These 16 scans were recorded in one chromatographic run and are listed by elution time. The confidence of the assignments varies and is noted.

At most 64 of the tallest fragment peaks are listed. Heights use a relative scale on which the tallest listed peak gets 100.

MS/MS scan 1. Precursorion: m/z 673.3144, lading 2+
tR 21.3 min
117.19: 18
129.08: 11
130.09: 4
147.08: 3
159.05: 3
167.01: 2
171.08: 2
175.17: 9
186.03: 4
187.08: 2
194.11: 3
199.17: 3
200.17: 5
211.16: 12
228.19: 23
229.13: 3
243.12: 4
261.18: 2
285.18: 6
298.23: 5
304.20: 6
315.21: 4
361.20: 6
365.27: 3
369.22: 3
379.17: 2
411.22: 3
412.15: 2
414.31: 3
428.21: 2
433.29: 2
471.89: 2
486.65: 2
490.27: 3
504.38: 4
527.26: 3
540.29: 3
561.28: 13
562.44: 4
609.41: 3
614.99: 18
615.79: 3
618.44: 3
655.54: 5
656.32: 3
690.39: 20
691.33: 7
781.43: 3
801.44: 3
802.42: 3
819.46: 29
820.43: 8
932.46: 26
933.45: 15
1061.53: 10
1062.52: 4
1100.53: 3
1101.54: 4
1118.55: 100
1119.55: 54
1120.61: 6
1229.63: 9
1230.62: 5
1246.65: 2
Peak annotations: {"y1": 175.17, "a2": 200.17, "b2-NH3": 211.16, "b2": 228.19, "b3": 285.18, "y2": 361.20, "b4": 414.31, "y3": 490.27, "b5": 527.26, "y4": 561.28, "y4 iso1": 562.44, "y10-H2O 2+": 614.99, "y5": 690.39, "y5 iso1": 691.33, "y6-H2O": 801.44, "y6": 819.46, "y6 iso1": 820.43, "y7": 932.46, "y7 iso1": 933.45, "y8": 1061.53, "y8 iso1": 1062.52, "y9-H2O": 1100.53, "y9-NH3": 1101.54, "y9": 1118.55, "y9 iso1": 1119.55, "y10-NH3": 1229.63, "y10-NH3 iso1": 1230.62, "y10": 1246.65}
Peptide call: VQGELEEAEE(cam)R (confidence 0.35); or VQGELEEAE(cam)ER (confidence 0.35)

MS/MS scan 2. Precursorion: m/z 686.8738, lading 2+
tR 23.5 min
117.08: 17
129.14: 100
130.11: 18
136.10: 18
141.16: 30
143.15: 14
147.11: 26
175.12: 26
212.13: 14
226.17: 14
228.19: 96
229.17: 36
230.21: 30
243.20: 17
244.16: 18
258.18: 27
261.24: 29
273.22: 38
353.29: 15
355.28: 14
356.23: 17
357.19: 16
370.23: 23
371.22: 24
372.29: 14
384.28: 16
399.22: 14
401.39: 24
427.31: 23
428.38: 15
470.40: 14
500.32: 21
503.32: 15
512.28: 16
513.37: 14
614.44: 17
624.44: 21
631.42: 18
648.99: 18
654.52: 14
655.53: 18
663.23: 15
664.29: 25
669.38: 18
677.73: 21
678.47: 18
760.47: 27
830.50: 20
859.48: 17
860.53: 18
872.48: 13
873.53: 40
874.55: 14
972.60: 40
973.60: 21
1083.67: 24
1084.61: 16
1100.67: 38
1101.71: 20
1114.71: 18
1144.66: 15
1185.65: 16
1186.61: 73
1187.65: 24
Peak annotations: {"a1": 117.08, "y1-H2O": 129.14, "y1": 147.11, "y2-H2O": 243.20, "y2-NH3": 244.16, "y2": 261.24, "b2": 273.22, "b3-NH3": 384.28, "b3": 401.39, "b4": 500.32, "y4": 503.32, "y5": 631.42, "y6": 760.47, "y7": 873.53, "y7 iso1": 874.55, "y8": 972.60, "y8 iso1": 973.60, "y9-NH3": 1083.67, "y9-NH3 iso1": 1084.61, "y9": 1100.67, "y9 iso1": 1101.71}
Peptide call: (cam)-SKQVIEQLENK (confidence 0.65); or SK(cam)QVIEQLENK (confidence 0.05)

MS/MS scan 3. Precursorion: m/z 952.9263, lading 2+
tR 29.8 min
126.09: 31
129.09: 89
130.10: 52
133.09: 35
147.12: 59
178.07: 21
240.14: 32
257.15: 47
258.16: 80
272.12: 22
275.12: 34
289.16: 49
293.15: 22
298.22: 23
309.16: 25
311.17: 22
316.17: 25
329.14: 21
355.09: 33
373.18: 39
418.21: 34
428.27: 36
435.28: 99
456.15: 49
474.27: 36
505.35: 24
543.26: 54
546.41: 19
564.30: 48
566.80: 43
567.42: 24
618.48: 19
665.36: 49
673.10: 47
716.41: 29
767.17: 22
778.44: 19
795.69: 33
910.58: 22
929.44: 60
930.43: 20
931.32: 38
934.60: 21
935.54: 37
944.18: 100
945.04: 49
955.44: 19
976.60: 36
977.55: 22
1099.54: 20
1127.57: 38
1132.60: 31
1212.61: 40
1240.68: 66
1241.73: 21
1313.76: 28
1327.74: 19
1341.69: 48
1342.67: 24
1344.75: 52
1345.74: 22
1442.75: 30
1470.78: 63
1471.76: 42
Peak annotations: {"y1-H2O": 129.09, "y1": 147.12, "y2-H2O": 257.15, "y2": 275.12, "b3-H2O": 298.22, "b3": 316.17, "b4-H2O": 355.09, "b4": 373.18, "y3": 435.28, "b5-H2O": 456.15, "b5": 474.27, "b6-H2O": 543.26, "y4": 564.30, "y9 2+": 566.80, "y5": 665.36, "y11 2+": 673.10, "y12 2+": 716.41, "y13 2+": 767.17, "y6": 778.44, "y14 2+": 795.69, "b9": 929.44, "b9 iso1": 930.43, "prec-H2O 2+": 944.18, "y8": 976.60, "y8 iso1": 977.55, "a11": 1099.54, "b11": 1127.57, "y9": 1132.60, "b12": 1240.68, "b12 iso1": 1241.73, "y11-NH3": 1327.74, "b13": 1341.69, "b13 iso1": 1342.67, "y11": 1344.75, "y11 iso1": 1345.74, "a14": 1442.75, "b14": 1470.78, "b14 iso1": 1471.76}
Peptide call: C(pyrocam)ATGTSPDRPTLTEC(cam)QK (confidence 0.70)

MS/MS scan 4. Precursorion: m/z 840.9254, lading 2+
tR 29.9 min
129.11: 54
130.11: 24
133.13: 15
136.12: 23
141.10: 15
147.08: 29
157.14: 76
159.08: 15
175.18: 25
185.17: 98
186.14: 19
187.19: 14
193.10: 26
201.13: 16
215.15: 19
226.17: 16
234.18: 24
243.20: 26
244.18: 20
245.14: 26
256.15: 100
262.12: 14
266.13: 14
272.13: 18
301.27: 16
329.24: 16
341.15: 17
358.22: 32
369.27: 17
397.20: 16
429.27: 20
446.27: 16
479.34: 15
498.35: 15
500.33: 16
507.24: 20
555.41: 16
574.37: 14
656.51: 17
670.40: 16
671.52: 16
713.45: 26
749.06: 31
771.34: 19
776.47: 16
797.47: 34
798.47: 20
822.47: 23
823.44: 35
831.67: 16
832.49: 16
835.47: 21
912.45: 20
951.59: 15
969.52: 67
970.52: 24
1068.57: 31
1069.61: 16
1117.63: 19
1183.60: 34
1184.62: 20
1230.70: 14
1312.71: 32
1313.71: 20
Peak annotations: none made
Peptide call: none found

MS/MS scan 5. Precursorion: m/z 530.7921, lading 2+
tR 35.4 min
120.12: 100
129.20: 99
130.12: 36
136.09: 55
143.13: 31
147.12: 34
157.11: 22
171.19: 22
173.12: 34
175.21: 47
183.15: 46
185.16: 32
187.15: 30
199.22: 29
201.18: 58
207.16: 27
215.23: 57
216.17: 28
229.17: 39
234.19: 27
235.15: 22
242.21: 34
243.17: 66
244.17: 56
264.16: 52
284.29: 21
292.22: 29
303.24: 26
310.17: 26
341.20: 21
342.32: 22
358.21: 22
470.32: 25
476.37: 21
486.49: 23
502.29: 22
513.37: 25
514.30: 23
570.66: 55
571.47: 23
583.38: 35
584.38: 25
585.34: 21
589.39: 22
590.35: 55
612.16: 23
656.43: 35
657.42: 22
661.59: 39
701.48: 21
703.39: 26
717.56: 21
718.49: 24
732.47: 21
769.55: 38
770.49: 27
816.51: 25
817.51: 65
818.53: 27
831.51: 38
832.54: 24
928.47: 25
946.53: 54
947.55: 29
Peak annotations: {"immonium F": 120.12, "y1-H2O": 129.20, "y1": 147.12, "a2": 264.16, "b2": 292.22, "y3-NH3": 341.20, "y3": 358.21, "b4": 476.37, "y5": 585.34, "b5": 590.35, "y6": 656.43, "b6": 703.39, "y7": 769.55, "b7": 817.51, "b7 iso1": 818.53}
Peptide call: (cam)-SFIANINPK (confidence 0.70)

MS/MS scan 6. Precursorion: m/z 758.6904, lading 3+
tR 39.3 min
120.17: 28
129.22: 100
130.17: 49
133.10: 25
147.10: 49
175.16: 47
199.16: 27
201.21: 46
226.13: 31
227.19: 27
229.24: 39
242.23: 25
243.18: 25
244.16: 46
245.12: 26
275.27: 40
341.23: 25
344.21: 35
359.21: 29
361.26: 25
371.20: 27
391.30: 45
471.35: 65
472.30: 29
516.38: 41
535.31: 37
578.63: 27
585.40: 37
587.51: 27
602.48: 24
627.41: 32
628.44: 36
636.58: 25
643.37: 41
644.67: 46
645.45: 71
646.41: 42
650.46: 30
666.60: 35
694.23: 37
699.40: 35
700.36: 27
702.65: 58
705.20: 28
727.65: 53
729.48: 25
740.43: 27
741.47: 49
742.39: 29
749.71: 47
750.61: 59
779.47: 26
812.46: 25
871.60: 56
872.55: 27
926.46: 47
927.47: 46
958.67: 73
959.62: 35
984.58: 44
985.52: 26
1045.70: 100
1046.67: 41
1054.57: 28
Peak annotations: {"y1-H2O": 129.22, "y1": 147.10, "a2": 175.16, "y2-H2O or b3-H2O": 242.23, "y4": 471.35, "y5": 585.40, "b13-H2O 2+": 636.58, "b13 2+": 645.45, "y6": 699.40, "b8-H2O": 729.48, "y7": 812.46, "y9": 984.58, "y9 iso1": 985.52}
Peptide call: TTGPSSDTLEGNEGDLNNPNLK at M+1 (confidence 0.99)
Molecular formula: C92H149N27O40
Calculated mass: 2272.0455 Da
Explained intensity: 23%
Residues whose order the peaks leave open: T1-E13, G14-D15, P19-L21

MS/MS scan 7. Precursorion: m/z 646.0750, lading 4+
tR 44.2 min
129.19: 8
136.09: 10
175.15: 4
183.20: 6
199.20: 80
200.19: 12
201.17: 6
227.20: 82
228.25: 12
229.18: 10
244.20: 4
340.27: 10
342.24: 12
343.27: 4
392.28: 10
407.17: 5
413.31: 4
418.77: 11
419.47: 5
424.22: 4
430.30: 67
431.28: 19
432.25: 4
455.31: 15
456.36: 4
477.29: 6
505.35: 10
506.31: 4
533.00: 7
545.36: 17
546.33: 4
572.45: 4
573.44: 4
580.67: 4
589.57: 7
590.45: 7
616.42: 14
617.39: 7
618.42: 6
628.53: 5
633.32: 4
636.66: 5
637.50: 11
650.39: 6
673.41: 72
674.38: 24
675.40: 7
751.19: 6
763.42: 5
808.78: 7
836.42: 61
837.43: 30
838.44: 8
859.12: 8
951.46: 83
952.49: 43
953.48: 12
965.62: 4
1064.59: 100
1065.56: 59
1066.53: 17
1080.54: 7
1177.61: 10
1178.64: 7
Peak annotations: {"y1-H2O": 129.19, "b4-NH3": 407.17, "b4": 424.22, "y10 2+": 572.45, "b6-NH3": 633.32, "b6": 650.39, "y13 2+": 751.19, "b7": 763.42, "y15 2+": 859.12, "b9": 965.62, "b10": 1080.54, "b11-H2O": 1177.61, "b11-H2O iso1": 1178.64}
Peptide call: ATNHPEITTDDIEANKQAEELLK at M+1 (confidence 0.65)

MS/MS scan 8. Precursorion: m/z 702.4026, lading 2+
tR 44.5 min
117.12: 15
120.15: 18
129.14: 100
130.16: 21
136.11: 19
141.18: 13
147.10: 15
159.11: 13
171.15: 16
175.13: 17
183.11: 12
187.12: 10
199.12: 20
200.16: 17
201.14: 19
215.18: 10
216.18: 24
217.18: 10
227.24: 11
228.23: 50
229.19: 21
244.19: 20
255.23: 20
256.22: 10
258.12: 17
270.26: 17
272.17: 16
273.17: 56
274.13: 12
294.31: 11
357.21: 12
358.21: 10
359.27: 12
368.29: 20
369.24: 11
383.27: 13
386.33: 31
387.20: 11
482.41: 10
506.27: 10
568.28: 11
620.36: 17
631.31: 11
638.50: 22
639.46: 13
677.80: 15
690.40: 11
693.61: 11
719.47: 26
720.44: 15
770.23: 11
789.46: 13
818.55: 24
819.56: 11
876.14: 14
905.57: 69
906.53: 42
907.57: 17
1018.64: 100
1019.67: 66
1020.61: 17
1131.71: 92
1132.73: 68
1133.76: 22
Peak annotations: {"a1": 117.12, "immonium F": 120.15, "y1": 175.13, "b2-H2O or y2-NH3": 255.23, "y2": 272.17, "b2": 273.17, "y3": 359.27, "b3-H2O": 368.29, "b3": 386.33, "b3 iso1": 387.20, "b4-NH3": 482.41, "y4": 506.27, "y5": 620.36, "prec-H2O 2+": 693.61, "y6": 719.47, "y6 iso1": 720.44, "y7": 818.55, "y7 iso1": 819.56, "y8": 905.57, "y8 iso1": 906.53, "y9": 1018.64, "y9 iso1": 1019.67, "y10": 1131.71}
Peptide call: (cam)-SKILSVVNFSPR (confidence 0.60); or SK(cam)ILSVVNFSPR (confidence 0.05)

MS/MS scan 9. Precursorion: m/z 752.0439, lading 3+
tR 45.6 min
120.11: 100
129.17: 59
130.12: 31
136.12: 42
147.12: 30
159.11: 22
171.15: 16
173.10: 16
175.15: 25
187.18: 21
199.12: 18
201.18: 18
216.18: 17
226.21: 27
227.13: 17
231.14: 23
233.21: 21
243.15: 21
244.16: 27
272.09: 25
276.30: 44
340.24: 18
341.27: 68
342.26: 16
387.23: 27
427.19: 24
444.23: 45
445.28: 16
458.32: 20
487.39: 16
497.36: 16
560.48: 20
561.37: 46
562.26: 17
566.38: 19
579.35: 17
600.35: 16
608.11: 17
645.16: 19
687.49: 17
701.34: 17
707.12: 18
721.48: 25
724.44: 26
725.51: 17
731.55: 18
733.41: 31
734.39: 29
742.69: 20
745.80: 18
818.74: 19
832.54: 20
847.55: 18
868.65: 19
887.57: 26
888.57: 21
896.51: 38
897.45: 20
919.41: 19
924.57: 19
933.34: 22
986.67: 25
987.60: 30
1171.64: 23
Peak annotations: {"immonium F": 120.11, "b2 or y1-H2O": 129.17, "immonium Y": 136.12, "y1": 147.12, "y3 2+": 171.15, "y2-H2O": 226.21, "y2": 244.16, "b3": 276.30, "y3": 341.27, "y8 2+": 444.23, "b11-H2O 2+": 561.37, "y5": 566.38, "y7": 724.44, "prec-H2O 3+": 745.80, "y16 2+": 868.65, "y8": 887.57, "y11": 1171.64}
Peptide call: GAFIETGNYEGNLYGTPKPPK at M+1 (confidence 0.98)
Molecular formula: C103H153N25O32
Calculated mass: 2252.1113 Da
Explained intensity: 39%
Residues whose order the peaks leave open: G1-F3, I4-E5, T6-E10, G11-L13, G15-T16, P17-K18

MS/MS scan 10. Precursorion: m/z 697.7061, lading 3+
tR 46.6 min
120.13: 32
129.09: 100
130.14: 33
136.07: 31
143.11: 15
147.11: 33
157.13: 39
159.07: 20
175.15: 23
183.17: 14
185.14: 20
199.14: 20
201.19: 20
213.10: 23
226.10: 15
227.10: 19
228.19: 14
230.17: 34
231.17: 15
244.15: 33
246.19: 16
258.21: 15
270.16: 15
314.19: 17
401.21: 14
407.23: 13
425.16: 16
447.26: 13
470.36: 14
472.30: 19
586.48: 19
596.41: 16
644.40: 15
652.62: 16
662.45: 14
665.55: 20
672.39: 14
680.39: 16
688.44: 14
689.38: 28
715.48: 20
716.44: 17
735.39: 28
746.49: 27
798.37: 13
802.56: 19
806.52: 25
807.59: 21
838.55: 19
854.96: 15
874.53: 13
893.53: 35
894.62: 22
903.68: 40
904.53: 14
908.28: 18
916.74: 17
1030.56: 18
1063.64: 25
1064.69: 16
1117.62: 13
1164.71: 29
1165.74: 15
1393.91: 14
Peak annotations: {"a2 or y1-H2O": 129.09, "y1": 147.11, "b2": 157.13, "y2-NH3": 201.19, "a3": 258.21, "y8 2+": 447.26, "y5": 596.41, "b7-H2O": 680.39, "y13-H2O 2+": 688.44, "y7": 806.52, "y16 2+": 854.96, "y8": 893.53, "y8 iso1": 894.62, "y17 2+": 903.68, "y10": 1063.64, "y10 iso1": 1064.69, "y11": 1164.71, "y11 iso1": 1165.74, "y13": 1393.91}
Peptide call: GVEPDTVTQTGISPLH(cam)LAAK (confidence 0.65)

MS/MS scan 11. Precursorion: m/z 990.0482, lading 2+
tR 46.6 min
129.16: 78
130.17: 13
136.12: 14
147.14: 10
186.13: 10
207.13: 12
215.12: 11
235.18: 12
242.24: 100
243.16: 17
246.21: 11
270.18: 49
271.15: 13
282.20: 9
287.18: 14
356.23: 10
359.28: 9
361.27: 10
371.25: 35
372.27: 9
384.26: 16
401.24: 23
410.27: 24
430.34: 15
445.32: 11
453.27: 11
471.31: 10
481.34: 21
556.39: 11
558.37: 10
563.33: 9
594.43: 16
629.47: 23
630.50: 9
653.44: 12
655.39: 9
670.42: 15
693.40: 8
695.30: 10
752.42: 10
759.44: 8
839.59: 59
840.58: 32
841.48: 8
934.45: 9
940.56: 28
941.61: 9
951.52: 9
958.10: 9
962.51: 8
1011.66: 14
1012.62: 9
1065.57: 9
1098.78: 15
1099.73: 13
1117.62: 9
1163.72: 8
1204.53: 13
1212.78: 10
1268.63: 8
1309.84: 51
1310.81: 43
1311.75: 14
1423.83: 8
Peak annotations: {"a1": 129.16, "y1": 147.14, "a2": 242.24, "y2": 246.21, "b2": 270.18, "y3": 359.28, "b3": 371.25, "b3 iso1": 372.27, "b4-H2O": 410.27, "y4": 430.34, "b5": 556.39, "y5": 558.37, "y6": 629.47, "y6 iso1": 630.50, "b6-NH3": 653.44, "y13 2+": 655.39, "b6": 670.42, "y8": 839.59, "y8 iso1": 840.58, "y9": 940.56, "y9 iso1": 941.61, "b9-NH3": 951.52, "y10": 1011.66, "y10 iso1": 1012.62, "y11": 1098.78, "y11 iso1": 1099.73, "y12": 1212.78, "y13": 1309.84, "y13 iso1": 1310.81, "y14": 1423.83}
Peptide call: (cam)-VITGQNPNSATPIAQAIVK (confidence 0.70)

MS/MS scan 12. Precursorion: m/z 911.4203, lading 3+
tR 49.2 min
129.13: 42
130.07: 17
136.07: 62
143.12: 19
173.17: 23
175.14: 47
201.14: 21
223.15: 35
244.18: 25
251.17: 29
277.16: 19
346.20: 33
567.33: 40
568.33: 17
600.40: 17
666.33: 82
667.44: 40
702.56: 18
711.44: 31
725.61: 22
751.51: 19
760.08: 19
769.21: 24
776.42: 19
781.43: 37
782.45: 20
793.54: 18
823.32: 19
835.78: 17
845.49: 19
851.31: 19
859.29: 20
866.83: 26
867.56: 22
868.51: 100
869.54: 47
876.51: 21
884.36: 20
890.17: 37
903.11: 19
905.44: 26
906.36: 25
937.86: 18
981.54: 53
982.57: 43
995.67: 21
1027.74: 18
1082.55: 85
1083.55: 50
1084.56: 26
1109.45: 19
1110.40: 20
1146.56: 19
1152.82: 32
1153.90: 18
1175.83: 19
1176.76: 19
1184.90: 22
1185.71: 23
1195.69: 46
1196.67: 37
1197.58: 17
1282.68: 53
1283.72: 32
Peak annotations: {"immonium Y": 136.07, "y1": 175.14, "a2": 223.15, "b2": 251.17, "b3-H2O": 346.20, "y5": 567.33, "y5 iso1": 568.33, "y6": 666.33, "y6 iso1": 667.44, "b12 2+": 725.61, "b13-H2O 2+": 760.08, "b13 2+": 769.21, "b7-NH3": 776.42, "y7": 781.43, "y7 iso1": 782.45, "b7": 793.54, "y8": 868.51, "y8 iso1": 869.54, "prec-H2O 3+": 905.44, "y9": 981.54, "y18 2+": 1027.74, "y10": 1082.55, "y10 iso1": 1083.55, "y21-H2O 2+": 1175.83, "y21 2+": 1184.90, "y11": 1195.69, "y11 iso1": 1196.67, "y12": 1282.68, "y12 iso1": 1283.72}
Peptide call: YSLSNLDKM(ox)EDHSLTISDVGYGDR at M+1 (confidence 0.90); or YSLSN(deam)LDKM(ox)EDHSLTISDVGYGDR (confidence 0.10)
Molecular formula: C115H179N31O44S
Calculated mass: 2730.2443 Da
Explained intensity: 59%
Residues whose order the peaks leave open: Y1-S2, S4-L6, K8-H12, G20-D23

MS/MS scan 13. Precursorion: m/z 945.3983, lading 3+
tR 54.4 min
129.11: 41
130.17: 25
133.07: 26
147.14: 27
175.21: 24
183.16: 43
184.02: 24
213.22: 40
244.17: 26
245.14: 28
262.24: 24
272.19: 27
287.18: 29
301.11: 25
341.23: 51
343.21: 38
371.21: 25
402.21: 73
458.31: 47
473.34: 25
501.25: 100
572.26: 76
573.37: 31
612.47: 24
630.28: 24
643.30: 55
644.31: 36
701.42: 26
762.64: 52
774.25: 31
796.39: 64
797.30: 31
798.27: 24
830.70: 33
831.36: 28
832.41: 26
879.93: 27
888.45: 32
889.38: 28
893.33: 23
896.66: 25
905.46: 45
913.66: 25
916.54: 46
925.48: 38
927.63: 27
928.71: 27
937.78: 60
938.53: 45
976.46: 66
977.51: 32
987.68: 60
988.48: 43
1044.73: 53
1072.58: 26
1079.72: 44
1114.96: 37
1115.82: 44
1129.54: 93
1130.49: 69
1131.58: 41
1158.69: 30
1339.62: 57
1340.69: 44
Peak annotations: {"y1": 175.21, "y2-NH3": 287.18, "b3-H2O": 301.11, "b6-H2O": 643.30, "b7-NH3": 701.42, "y6": 796.39, "y6 iso1": 797.30, "y14 2+": 879.93, "y7": 925.48, "y8": 1072.58, "y9": 1129.54, "y9 iso1": 1130.49, "y11": 1339.62, "y11 iso1": 1340.69}
Peptide call: GTC(cam)VENGAGTQC(cam)VC(cam)PIGFEGQFC(cam)ER at M+1 (confidence 0.90)
Molecular formula: C115H177N35O41S4
Calculated mass: 2832.1724 Da
Explained intensity: 24%
Residues whose order the peaks leave open: G1-Q11, C12-C14, P15-I16, G20-E24

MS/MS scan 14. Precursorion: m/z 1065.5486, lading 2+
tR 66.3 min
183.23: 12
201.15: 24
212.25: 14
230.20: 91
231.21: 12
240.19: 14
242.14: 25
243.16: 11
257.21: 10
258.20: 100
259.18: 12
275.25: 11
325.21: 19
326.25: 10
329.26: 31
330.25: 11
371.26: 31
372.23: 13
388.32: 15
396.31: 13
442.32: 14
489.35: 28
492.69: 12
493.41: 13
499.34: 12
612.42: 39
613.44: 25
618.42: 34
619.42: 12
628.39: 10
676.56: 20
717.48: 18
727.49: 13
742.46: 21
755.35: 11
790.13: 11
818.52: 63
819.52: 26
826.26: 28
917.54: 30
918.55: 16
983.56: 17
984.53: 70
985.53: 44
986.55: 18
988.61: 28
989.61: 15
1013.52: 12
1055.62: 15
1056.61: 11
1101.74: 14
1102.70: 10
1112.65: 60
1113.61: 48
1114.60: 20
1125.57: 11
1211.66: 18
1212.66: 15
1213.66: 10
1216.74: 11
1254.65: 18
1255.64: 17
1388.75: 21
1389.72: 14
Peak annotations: {"a2": 230.20, "b2-H2O": 240.19, "y2-H2O": 257.21, "b2": 258.20, "y2": 275.25, "b3": 371.26, "y3": 388.32, "y4": 489.35, "b4": 499.34, "y5": 618.42, "y5 iso1": 619.42, "y6": 717.48, "b6": 742.46, "y7": 818.52, "y7 iso1": 819.52, "y8": 917.54, "y8 iso1": 918.55, "y18-H2O 2+": 984.53, "y9": 988.61, "y9 iso1": 989.61, "y10": 1101.74, "y10 iso1": 1102.70, "b10-NH3": 1125.57, "y11": 1216.74, "y13": 1388.75, "y13 iso1": 1389.72}
Peptide call: (cam)-SLLQNEGDDLAVTVETLQK (confidence 0.70)

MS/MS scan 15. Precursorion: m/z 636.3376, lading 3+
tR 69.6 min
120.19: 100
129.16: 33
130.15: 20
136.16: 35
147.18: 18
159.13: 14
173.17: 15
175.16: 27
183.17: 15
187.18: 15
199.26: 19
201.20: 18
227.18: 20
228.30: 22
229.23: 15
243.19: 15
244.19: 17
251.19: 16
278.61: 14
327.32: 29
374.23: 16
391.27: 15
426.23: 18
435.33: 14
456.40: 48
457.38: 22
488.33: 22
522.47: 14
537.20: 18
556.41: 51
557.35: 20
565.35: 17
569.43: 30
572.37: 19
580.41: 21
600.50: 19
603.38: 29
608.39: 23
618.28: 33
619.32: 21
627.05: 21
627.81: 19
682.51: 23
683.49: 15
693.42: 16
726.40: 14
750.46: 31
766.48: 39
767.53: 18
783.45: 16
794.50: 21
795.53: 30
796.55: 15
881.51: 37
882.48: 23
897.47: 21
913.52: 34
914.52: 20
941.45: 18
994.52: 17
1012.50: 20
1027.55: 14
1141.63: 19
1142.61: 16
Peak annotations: {"immonium F": 120.19, "b1": 173.17, "y1": 175.16, "b4 2+": 278.61, "b5 2+": 327.32, "b4": 556.41, "y4": 580.41, "y5": 693.42, "b6": 766.48, "b6 iso1": 767.53, "y6": 794.50, "y7": 881.51, "y7 iso1": 882.48, "b7": 913.52, "b7 iso1": 914.52, "y8": 994.52, "y9": 1141.63, "y9 iso1": 1142.61}
Peptide call: (cam)-DRINPLFLSTIEEFR (confidence 0.65)

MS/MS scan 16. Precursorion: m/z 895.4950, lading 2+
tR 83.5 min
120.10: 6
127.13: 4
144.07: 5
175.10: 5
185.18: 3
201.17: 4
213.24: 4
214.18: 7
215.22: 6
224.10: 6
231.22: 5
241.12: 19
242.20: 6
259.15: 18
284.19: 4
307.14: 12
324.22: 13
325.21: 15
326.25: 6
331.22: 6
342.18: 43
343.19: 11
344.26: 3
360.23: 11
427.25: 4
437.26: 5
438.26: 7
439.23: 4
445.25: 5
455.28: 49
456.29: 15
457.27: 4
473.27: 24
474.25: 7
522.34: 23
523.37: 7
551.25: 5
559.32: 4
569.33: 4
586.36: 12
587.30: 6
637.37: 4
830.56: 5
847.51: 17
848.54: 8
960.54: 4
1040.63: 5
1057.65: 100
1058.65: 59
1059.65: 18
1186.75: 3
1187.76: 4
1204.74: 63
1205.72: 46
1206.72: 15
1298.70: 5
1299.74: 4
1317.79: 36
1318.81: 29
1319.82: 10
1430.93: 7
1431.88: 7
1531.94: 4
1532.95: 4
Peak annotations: {"immonium F": 120.10, "a1": 144.07, "y1": 175.10, "a2": 231.22, "b2-H2O": 241.12, "b2": 259.15, "b3-H2O": 342.18, "b3": 360.23, "a4": 445.25, "b4-H2O": 455.28, "b4": 473.27, "b4 iso1": 474.25, "y4": 522.34, "y4 iso1": 523.37, "b5-NH3": 569.33, "b5": 586.36, "b5 iso1": 587.30, "y5": 637.37, "y7": 847.51, "y7 iso1": 848.54, "y8": 960.54, "y9": 1057.65, "y9 iso1": 1058.65, "y10-H2O": 1186.75, "y10-NH3": 1187.76, "y10": 1204.74, "y10 iso1": 1205.72, "y11": 1317.79, "y11 iso1": 1318.81, "y12": 1430.93, "y12 iso1": 1431.88, "y13": 1531.94, "y13 iso1": 1532.95}
Peptide call: (cam)-NSTIIFPLPIDFLSR (confidence 0.35); or (cam)-NSTIIFPLPIDFISR (confidence 0.35)

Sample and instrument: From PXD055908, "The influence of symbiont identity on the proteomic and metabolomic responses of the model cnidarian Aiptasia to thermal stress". Source species: Exaiptasia diaphana. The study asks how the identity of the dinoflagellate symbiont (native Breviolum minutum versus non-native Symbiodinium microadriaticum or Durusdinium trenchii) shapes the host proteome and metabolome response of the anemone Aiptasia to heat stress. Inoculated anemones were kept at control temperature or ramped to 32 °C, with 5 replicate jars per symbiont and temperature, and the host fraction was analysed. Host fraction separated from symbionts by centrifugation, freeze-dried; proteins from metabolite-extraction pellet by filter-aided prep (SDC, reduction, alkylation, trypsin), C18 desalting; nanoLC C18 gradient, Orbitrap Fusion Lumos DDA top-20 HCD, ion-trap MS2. Sample conditions: material: host tissue fraction (symbionts removed). The protease here was trypsin. Instrument and fragmentation method: Orbitrap Fusion Lumos, HCD. Low-resolution MS/MS; allow 0.5 m/z on fragment masses.